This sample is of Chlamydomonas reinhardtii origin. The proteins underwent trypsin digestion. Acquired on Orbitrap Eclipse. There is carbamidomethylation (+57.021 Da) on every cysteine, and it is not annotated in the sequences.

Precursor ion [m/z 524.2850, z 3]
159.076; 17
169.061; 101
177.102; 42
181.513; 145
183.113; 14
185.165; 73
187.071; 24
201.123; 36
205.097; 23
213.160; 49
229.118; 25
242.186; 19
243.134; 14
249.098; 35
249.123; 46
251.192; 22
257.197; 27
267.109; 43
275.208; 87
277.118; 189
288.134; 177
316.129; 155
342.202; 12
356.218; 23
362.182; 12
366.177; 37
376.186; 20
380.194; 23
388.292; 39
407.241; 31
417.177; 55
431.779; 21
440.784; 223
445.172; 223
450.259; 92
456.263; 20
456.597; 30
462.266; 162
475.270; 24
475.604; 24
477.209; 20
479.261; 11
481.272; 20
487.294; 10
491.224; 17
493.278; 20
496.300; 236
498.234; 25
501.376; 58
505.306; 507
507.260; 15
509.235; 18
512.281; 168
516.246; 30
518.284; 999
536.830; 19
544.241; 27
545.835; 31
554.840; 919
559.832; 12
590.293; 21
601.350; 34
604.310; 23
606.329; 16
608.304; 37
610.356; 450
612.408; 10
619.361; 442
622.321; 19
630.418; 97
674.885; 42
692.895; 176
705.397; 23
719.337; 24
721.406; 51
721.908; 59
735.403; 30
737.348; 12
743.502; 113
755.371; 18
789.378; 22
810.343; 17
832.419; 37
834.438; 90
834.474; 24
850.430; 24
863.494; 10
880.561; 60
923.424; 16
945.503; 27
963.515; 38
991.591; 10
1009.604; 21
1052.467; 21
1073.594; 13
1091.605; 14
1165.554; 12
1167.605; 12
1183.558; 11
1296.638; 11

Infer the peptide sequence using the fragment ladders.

Precursor (3+) at m/z 524.2850: neutral mass 1569.833 Da.

y ions in order from the C-terminus, measured from water plus a proton (19.018):
y2 275.208: +256.190 = possibly K + K
y3 388.292: +113.084 = L/I
y4 501.376: +113.084 = L/I
y5 630.418: +129.042 = E
y6 743.502: +113.084 = L/I
y7 880.561: +137.059 = H
y8 1009.604: +129.043 = E
What is left from the last y ion to MH+: 561.24 = an unresolved gap

b series, N-terminal end first, starting from the mass of a proton (1.007):
b? 187.071: +186.064 = a gap (could be W, or A + D, or E + G, in either order)
b? 1183.558: +996.487 = an unresolved gap
b? 1296.638: +113.080 = L/I
Whole peptide (MH+, less water) minus the last b ion: 256.19 = possibly K + K

Across the two ladders, b 187.071 to the complement of y 1009.604: 375.17 = an unresolved gap

These singly charged ions give only part of the sequence: <gap 186.064><gap 375.17>EHLELL<gap 256.190>. L is written for L/I.

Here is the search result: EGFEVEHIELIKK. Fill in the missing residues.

186.064: EG, 186.064 by calculation
375.17: FEV, 375.179 by calculation
256.190: KK, 256.190 by calculation
The whole peptide comes to 1569.840 Da, against 1569.833 measured.

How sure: very high
Identified fragments: 159.076 is a2, 169.061 is b2-18, 177.102 is GF-28 internal, 187.071 is b2, 201.123 is EV-28 internal, 205.097 is GF internal, 229.118 is EV internal, 242.186 is IK internal, 243.134 is IE internal, 249.098 is EH-18 internal, 249.123 is FE-28 internal, 251.192 is y4(2+), 257.197 is y2-18, 267.109 is EH internal, 275.208 is y2, 277.118 is FE internal, 316.129 is b3-18, 356.218 is IEL internal, 362.182 is EHI-18 internal, 366.177 is VEH internal, 376.186 is FEV internal, 380.194 is EHI internal, 388.292 is y3, 431.779 is y7-18(2+), 440.784 is y7(2+), 445.172 is b4-18, 462.266 is y11(3+), 479.261 is VEHI internal, 481.272 is y12(3+), 493.278 is HIEL internal, 496.300 is y8-18(2+), 501.376 is y4, 505.306 is y8(2+), 509.235 is EHIE internal, 518.284 is p-18(3+), 544.241 is b5-18, 545.835 is y9-18(2+), 554.840 is y9(2+), 610.356 is y10-18(2+), 612.408 is y5-18, 619.361 is y10(2+), 630.418 is y5, 692.895 is y11(2+), 721.406 is y12(2+), 721.908 is y12(2+) isotope, 743.502 is y6, 810.343 is b7-18, 880.561 is y7, 923.424 is b8-18, 991.591 is y8-18, 1009.604 is y8, 1052.467 is b9-18, 1165.554 is b10-18, 1183.558 is b10, 1296.638 is b11